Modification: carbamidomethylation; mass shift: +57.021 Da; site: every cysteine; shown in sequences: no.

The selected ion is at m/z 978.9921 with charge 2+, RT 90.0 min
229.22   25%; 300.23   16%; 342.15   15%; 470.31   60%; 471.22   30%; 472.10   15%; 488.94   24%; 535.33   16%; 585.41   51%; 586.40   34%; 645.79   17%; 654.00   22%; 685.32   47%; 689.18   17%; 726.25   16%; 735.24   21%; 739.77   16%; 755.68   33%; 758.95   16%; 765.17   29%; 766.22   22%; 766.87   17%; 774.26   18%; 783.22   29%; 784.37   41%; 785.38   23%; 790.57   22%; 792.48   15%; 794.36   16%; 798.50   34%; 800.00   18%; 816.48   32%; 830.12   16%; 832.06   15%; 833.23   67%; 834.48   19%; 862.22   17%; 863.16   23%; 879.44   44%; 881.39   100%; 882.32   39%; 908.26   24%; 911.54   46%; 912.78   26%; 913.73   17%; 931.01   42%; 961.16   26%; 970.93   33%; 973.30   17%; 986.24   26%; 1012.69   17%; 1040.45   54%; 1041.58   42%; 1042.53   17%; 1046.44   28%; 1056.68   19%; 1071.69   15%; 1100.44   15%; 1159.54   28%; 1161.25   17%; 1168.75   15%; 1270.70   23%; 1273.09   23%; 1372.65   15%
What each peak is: b3+ at 300.23, y4+ at 470.31, y5+ at 585.41, y14++ at 765.17, y7+ at 798.50, y16++ at 879.44, y8+ at 911.54, y9+ at 1040.45, y9+ iso1 at 1041.58, b10+ at 1046.44, b11+ at 1159.54, y10+ at 1168.75, b13+ at 1372.65
Plausible peptides:
- AEVESGDTQELNVDPLLK - 99%
Modifications: none
Mass error: +0.5 ppm
Explained intensity: 27%
Bond coverage: 9 of 17
Measured neutral mass: 1955.970 Da
Specificity: one end was not made by the enzyme
Residues whose order the peaks leave open: A1-E2, S5-T8, N12-V13, P15-K18

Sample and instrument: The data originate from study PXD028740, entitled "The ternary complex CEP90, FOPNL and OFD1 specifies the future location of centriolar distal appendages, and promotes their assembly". organism=Homo sapiens. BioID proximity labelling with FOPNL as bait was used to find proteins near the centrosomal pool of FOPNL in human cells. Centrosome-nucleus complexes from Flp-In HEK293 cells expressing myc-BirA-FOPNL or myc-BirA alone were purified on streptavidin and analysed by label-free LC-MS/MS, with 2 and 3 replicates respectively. Recorded for this sample: strain: HEK293 Flp-In T-REx; material: centrosome-nucleus complexes; extract: streptavidin pull-down (BioID). Digestion was done with trypsin. MS instrument: Orbitrap Fusion | fragmentation: CID. Fragment m/z values are accurate only to about 0.5.